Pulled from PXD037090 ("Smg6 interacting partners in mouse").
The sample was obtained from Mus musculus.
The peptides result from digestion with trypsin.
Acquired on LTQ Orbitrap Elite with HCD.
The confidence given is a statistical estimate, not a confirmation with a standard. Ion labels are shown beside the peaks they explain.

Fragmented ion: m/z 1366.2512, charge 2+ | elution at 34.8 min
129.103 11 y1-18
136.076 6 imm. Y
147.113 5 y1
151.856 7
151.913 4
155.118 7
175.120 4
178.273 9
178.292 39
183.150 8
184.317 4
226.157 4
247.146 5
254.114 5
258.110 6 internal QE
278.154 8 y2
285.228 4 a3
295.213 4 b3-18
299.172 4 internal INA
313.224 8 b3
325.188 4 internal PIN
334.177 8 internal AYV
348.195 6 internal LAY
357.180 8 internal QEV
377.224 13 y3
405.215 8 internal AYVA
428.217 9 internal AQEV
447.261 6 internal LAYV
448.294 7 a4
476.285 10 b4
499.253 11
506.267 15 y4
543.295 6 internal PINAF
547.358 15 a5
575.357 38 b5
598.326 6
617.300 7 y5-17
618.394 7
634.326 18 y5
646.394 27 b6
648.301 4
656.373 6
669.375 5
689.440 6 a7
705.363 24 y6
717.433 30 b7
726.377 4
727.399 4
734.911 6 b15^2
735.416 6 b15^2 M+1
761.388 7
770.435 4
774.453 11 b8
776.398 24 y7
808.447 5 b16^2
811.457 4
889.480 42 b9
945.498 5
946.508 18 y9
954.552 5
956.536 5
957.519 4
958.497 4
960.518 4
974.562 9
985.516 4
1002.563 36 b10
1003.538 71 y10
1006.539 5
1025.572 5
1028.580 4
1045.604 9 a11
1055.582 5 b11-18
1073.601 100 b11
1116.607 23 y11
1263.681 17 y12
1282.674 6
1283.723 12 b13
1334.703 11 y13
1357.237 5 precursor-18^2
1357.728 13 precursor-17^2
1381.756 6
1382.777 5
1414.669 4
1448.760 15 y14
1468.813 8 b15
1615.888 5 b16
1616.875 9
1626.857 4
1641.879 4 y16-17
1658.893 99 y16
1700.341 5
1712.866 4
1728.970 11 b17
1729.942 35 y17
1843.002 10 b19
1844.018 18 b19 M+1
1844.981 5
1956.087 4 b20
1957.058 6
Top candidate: KLAYVAAGDLAPINAFIGGLAAQEVMK, probability 99%
PTMs: none
Monoisotopic mass: 2730.4779 Da
Precursor error: +3.7 ppm
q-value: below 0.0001
Protein: Ubiquitin-like modifier-activating enzyme 1 (Uba1, Q02053)
Organism: Mus musculus
Observed mass: 2730.488 Da